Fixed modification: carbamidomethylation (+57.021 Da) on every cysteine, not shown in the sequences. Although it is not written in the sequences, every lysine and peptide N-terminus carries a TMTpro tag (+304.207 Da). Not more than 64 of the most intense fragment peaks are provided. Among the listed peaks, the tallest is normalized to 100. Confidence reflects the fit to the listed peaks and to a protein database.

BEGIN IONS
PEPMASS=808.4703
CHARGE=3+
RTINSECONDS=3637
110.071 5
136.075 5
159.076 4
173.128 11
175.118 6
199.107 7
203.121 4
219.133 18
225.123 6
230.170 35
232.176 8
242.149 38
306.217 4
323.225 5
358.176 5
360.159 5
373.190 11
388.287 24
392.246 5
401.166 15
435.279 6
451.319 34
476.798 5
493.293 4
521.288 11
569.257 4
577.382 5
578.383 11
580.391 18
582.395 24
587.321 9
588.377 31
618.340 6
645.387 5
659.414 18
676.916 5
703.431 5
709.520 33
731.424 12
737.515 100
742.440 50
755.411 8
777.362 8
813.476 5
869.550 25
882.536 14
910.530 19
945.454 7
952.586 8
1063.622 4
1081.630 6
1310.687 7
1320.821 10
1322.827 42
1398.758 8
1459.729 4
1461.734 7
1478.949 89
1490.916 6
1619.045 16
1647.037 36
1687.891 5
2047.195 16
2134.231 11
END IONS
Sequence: KPPKDPAPTSDSASL
Reliability: 90%
Mods: only the fixed ones; Molecular formula: C89[13C]21H182N20[15N]6O33; Precursor error: +0.1 ppm; Matched intensity: 44%; Bonds covered: 6 of 14; Protein: tRNA N(3)-cytidine methyltransferase METTL6 (Mettl6, Q8BVH9); Position in protein: 268-282; Neutral mass: 2422.389 Da
Peak assignments: 219.133 y2, 401.166 internal PTSD, 569.257 internal PAPTSD, 645.387 internal PKD, 709.520 a1, 737.515 b1, 742.440 internal PPKD, 777.362 y8, 813.476 internal PKDPA, 910.530 internal PPKDPA, 945.454 y10, 1478.949 b5, 1619.045 a7, 1647.037 b7, 2047.195 b11, 2134.231 b12

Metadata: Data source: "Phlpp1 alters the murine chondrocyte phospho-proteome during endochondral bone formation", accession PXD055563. Species of origin: Mus musculus. Conditions of this sample: material: chondrocytes; extract: total protein (unenriched); fraction: 12. Digestion protease: trypsin. The experiment used Orbitrap Fusion Lumos as its mass spectrometer.